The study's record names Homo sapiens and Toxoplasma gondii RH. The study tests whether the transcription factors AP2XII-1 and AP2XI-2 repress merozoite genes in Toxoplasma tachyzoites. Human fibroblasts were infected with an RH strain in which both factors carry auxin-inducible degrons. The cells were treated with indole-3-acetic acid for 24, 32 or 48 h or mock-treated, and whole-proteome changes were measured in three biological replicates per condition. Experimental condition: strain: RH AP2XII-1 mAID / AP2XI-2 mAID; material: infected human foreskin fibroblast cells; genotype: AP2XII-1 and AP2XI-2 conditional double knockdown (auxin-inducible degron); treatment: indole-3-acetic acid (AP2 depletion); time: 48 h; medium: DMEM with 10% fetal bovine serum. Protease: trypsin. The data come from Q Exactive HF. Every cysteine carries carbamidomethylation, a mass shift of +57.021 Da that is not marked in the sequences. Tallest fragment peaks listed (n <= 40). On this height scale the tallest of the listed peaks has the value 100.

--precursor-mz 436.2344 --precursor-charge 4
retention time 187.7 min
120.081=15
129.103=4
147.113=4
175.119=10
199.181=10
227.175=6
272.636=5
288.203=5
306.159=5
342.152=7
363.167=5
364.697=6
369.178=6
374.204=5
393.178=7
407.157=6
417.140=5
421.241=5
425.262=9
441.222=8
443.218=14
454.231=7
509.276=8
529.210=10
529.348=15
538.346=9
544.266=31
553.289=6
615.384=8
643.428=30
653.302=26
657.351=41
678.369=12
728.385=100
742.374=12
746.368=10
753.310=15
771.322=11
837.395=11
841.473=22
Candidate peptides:
  QKECELIIALTHMR, probability 0.99
PTMs: only the fixed ones
Share of listed intensity explained: 51%
Bonds covered: 7 of 13
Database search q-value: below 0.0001
Protein's organism: Toxoplasma gondii
Stretches of unproven order: Q1-I7
Peak annotations: 728.39 y6, 657.35 y5, 544.27 y4, 841.47 y7, 443.22 y3, 529.21 b4-NH3, 199.18 LI-CO internal, 175.12 y1, 227.18 LI internal, 369.18 b3-NH3, 364.70 y6++, 306.16 y2, 421.24 y7++, 272.64 y4++